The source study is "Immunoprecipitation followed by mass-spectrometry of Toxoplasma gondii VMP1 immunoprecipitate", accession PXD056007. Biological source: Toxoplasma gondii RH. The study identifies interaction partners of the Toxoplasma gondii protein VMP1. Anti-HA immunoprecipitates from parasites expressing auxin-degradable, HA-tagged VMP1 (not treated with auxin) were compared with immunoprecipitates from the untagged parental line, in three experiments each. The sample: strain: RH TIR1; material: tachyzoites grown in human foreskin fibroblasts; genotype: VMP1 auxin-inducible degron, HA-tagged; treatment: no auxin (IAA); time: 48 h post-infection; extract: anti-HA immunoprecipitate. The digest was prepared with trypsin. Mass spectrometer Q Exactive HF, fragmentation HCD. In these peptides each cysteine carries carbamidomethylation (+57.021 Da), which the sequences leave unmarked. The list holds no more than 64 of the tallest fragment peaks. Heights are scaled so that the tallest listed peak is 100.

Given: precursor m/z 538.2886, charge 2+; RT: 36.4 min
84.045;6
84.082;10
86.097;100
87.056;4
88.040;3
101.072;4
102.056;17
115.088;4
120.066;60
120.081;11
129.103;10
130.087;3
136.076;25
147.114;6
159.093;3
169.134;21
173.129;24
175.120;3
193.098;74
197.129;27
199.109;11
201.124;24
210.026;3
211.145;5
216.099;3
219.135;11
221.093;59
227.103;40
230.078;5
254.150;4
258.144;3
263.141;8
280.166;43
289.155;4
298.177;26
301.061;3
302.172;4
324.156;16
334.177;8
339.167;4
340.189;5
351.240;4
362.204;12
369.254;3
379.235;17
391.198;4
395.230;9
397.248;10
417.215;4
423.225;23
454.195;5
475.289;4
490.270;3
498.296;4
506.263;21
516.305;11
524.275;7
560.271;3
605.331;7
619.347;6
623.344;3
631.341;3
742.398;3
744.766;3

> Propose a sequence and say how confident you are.
1) GYLPEPVTVT: 98%

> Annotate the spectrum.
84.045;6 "imm. E-18"
84.082;10 "unknown"
86.097;100 "imm. L/I"
87.056;4 "unknown"
88.040;3 "unknown"
101.072;4 "unknown"
102.056;17 "y1-18"
115.088;4 "unknown"
120.066;60 "y1"
120.081;11 "unknown"
129.103;10 "unknown"
130.087;3 "unknown"
136.076;25 "imm. Y"
147.114;6 "unknown"
159.093;3 "unknown"
169.134;21 "internal PV-28"
173.129;24 "unknown"
175.120;3 "unknown"
193.098;74 "a2"
197.129;27 "internal PV"
199.109;11 "internal PE-28"
201.124;24 "y2-18"
210.026;3 "unknown"
211.145;5 "internal LP"
216.099;3 "unknown"
219.135;11 "y2"
221.093;59 "b2"
227.103;40 "internal PE"
230.078;5 "unknown"
254.150;4 "unknown"
258.144;3 "unknown"
263.141;8 "unknown"
280.166;43 "internal PVT-18"
289.155;4 "unknown"
298.177;26 "internal PVT"
301.061;3 "unknown"
302.172;4 "y3-18"
324.156;16 "internal PEP"
334.177;8 "b3"
339.167;4 "unknown"
340.189;5 "internal LPE"
351.240;4 "unknown"
362.204;12 "unknown"
369.254;3 "unknown"
379.235;17 "unknown"
391.198;4 "unknown"
395.230;9 "unknown"
397.248;10 "internal PVTV"
417.215;4 "unknown"
423.225;23 "internal PEPV"
454.195;5 "unknown"
475.289;4 "unknown"
490.270;3 "unknown"
498.296;4 "y5-18"
506.263;21 "unknown"
516.305;11 "y5"
524.275;7 "internal PEPVT"
560.271;3 "b5"
605.331;7 "unknown"
619.347;6 "unknown"
623.344;3 "internal PEPVTV"
631.341;3 "unknown"
742.398;3 "y7"
744.766;3 "unknown"

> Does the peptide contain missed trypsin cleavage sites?
The peptide contains none.

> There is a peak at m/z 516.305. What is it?
m/z: 516.305 | Ion: y5 | Description: the last 5 residues (PVTVT), charge 1+

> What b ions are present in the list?
b2, b3 and b5.

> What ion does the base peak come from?
The peak at m/z 86.097 is imm. L/I: the immonium ion of leucine or isoleucine.